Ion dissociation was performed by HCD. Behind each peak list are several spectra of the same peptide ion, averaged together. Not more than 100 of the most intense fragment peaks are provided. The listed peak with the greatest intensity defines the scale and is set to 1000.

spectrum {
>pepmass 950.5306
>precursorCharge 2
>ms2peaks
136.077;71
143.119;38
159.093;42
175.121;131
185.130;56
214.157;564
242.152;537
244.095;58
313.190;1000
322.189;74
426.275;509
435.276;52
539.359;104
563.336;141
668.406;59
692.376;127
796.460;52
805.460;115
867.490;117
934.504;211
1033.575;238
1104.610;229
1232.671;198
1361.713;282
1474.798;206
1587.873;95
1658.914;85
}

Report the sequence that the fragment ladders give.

Precursor m/z = 950.5306, charge = 2+, neutral mass = 1899.047 Da.

y ions in order from the C-terminus, measured from water plus a proton (19.018):
y1 175.121: +156.103 = R
y2 322.189: +147.068 = F
y3 435.276: +113.087 = L/I
y4 563.336: +128.060 = Q
y5 692.376: +129.040 = E
y6 805.460: +113.084 = L/I
y7 934.504: +129.044 = E
y8 1033.575: +99.071 = V
y9 1104.610: +71.035 = A
y10 1232.671: +128.061 = Q
y11 1361.713: +129.042 = E
y12 1474.798: +113.085 = L/I
y13 1587.873: +113.075 = L/I
y14 1658.914: +71.041 = A
Gap from the last y ion to MH+: 241.14 = a gap (could be L/I + Q, in either order)

We read the b series from the N-terminus, starting from a proton (1.007):
b2 242.152: +241.145 = a gap (could be L/I + Q, in either order)
b3 313.190: +71.038 = A
b4 426.275: +113.085 = L/I
b5 539.359: +113.084 = L/I
b6 668.406: +129.047 = E
b7 796.460: +128.054 = Q
b8 867.490: +71.030 = A

From these steps alone: (241.145 Da)ALLEQAVELEQLFR. Leu and Ile weigh the same, so both are written L.

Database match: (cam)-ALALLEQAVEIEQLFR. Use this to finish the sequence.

241.145 = (cam)-AL (calculated 241.143)
Peptide mass: 1899.047 Da (calculated).

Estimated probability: 99%
Peaks accounted for: y1 (175.121), y2 (322.189), y3 (435.276), y4 (563.336), y5 (692.376), y6 (805.460), y7 (934.504), y8 (1033.575), y9 (1104.610), y10 (1232.671), y11 (1361.713), y12 (1474.798), y13 (1587.873), y14 (1658.914), b2 (242.152), b3 (313.190), b4 (426.275), b5 (539.359), b6 (668.406), b7 (796.460), b8 (867.490), a2 (214.157), internal LA (185.130)